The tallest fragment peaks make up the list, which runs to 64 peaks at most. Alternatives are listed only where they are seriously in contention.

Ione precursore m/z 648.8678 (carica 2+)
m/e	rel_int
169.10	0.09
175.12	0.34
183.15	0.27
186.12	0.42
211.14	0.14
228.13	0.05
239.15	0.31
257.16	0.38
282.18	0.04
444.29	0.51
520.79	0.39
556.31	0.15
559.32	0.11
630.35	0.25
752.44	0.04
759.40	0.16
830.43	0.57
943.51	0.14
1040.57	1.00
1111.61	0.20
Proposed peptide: GKAPIAEADGVIR - very strong, 99%
Error: +1.0 ppm
Matched intensity: 98%
Bond coverage: 9 of 12
Residues the ladder does not order: G1-K2, G10-I12
Explained peaks: y10+ (1040.57) | y8+ (830.43) | y4+ (444.29) | b2+ (186.12) | y10++ (520.79) | b3+ (257.16) | y1+ (175.12) | b3-H2O+ (239.15) | int(PI-CO) (183.15) | y6+ (630.35) | y11+ (1111.61) | y7+ (759.40) | y11++ (556.31) | y9+ (943.51) | int(PI) (211.14) | y5+ (559.32) | b2-NH3+ (169.10) | int(API) (282.18)

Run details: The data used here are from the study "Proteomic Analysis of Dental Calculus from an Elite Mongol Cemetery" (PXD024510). Experimental condition: organism: Homo sapiens; material: dental calculus (archaeological); extract: SP3 protein extraction, trypsin digest. Peptides were generated by digestion with trypsin. The peptides were measured on Q Exactive.